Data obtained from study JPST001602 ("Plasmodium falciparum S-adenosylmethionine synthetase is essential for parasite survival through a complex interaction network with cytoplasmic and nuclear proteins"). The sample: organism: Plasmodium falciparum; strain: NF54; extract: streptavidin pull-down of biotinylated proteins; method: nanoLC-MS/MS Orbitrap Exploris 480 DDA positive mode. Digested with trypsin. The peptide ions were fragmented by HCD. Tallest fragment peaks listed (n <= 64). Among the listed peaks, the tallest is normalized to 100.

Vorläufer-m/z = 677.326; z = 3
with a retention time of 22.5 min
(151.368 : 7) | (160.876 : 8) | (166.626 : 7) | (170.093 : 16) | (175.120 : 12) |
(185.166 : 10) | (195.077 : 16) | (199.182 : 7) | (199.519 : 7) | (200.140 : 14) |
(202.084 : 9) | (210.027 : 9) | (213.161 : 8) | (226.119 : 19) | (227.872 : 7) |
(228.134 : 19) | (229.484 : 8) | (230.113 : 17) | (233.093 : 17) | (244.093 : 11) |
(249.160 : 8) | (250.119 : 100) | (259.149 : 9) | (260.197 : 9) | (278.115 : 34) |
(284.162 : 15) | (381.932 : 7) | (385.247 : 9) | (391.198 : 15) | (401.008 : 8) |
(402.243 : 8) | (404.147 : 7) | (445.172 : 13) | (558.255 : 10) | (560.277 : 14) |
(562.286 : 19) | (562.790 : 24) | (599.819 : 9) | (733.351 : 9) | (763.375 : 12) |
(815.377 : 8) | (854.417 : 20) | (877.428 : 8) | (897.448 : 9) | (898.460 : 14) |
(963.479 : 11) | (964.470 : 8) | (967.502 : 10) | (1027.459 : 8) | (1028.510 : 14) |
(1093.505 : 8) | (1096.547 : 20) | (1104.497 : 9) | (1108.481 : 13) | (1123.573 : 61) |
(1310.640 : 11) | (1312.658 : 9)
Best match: NYINSQDVELNHDNNIK, 0.99
PTMs: none
Molecular formula: C85H132N26O32
Share of listed intensity explained: 30%
Cleavages seen: 8 of 16
Measured neutral mass: 2028.956 Da
Peaks accounted for:
a(2)+	250.119
y(2)+	260.197
b(2)+	278.115
b(3)+	391.198
int. NSQD	445.172
y(13)++	763.375
y(7)+	854.417
y(8)+	967.502
y(9)+	1096.547
y(11)+	1310.640